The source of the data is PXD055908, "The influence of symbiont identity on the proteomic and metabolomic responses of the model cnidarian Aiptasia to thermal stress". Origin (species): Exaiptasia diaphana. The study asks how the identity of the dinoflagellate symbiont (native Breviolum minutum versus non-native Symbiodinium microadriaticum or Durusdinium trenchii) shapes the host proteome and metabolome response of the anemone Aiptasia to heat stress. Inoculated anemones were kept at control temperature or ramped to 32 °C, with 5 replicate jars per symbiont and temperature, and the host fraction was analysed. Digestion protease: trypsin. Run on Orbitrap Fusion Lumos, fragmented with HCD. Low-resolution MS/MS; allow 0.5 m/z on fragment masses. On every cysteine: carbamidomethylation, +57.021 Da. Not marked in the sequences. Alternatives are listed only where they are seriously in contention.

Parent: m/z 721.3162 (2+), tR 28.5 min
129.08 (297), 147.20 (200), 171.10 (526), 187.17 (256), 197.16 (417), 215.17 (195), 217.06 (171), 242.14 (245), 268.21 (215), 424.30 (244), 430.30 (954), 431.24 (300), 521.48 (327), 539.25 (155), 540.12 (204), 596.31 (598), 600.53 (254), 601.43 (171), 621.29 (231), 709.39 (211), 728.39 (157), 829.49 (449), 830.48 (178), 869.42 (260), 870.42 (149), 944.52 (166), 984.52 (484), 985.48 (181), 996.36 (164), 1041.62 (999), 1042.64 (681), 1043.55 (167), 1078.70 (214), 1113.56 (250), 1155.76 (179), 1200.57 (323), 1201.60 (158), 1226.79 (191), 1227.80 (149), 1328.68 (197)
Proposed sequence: LGASEDCLGDNYK 99%
Formula: C59H92N16O24S | Theoretical neutral mass: 1440.6191 Da | Precursor error: -0.9 ppm | Matched intensity: 46% | Protein match: WSC domain-containing protein (A0A913XL14) | Residues: 117-129
Matched peaks:
- 147.20: y1
- 424.30: y3
- 539.25: y4
- 596.31: y5
- 709.39: y6
- 869.42: y7
- 984.52: y8
- 1113.56: y9
- 1200.57: y10
- 1328.68: y12
- 171.10: b2
- 242.14: b3
- 129.08: y1-H2O
- 430.30: a5
- 870.42: y7 13C
- 985.48: y8 13C
- 1201.60: y10 13C